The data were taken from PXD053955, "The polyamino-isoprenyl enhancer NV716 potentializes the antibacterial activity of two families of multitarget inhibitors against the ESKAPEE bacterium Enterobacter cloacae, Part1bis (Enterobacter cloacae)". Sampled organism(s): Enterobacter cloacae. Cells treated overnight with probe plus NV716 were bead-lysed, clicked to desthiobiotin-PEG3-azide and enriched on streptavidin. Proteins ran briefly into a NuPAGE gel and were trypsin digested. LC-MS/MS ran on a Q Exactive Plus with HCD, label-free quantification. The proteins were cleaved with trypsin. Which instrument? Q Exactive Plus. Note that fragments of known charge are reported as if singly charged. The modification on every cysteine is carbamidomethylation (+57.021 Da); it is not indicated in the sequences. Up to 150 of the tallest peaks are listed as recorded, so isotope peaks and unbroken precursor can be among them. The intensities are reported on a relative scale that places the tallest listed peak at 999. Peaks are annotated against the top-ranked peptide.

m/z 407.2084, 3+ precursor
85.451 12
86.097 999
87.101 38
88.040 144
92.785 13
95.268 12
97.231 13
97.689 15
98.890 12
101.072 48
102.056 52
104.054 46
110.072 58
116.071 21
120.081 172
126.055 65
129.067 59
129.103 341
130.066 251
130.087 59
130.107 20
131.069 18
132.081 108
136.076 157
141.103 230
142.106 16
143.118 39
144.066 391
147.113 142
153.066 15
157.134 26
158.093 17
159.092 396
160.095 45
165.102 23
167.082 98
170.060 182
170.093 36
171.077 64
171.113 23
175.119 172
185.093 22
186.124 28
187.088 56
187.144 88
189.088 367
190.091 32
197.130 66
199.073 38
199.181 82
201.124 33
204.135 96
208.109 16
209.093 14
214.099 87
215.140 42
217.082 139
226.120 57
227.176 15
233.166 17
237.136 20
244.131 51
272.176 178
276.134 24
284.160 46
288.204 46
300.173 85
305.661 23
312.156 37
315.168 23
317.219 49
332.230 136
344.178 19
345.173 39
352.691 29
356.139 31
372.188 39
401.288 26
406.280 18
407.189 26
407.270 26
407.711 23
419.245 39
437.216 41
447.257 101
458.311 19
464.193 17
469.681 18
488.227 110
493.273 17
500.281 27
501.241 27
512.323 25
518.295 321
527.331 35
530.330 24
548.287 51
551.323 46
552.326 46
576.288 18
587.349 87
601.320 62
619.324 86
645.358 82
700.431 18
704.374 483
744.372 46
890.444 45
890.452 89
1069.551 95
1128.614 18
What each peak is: y1 +K = 147.113, y2 +G = 204.135, y3 +K = 332.230, y4 +D = 447.257, y5 +A = 518.295, y6 +W = 704.374, y6++ = 352.691, y7 +W = 890.452, b2 +DT = 217.082, y1-H2O = 129.103, y1-NH3 = 130.087, y2-H2O = 186.124, y5-H2O = 500.281, y6-NH3++ = 344.178, y7-NH3++ = 437.216, b2-H2O = 199.073, b3-H2O = 312.156, a1 = 88.040, a2 = 189.088, int. TL-CO = 187.144, int. TL-H2O = 197.130, int. TL = 215.140, int. DK = 244.131, int. LW-CO = 272.176, int. LW = 300.173, int. ADK = 315.168, int. ADKG = 372.188, imm L/I = 86.097, imm W = 159.092, imm L/I isotope = 87.101, y1-H2O isotope = 130.107, imm W isotope = 160.095, a2 isotope = 190.091
Assignment: DTLWWADKGK
Match confidence: confident
Elemental formula: C57H82N14O16
Calculated monoisotopic mass: 1218.6033 Da
Bonds covered: 8 of 9
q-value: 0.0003
Precursor neutral mass: 1218.603 Da
Residues whose order the peaks leave open: D1-T2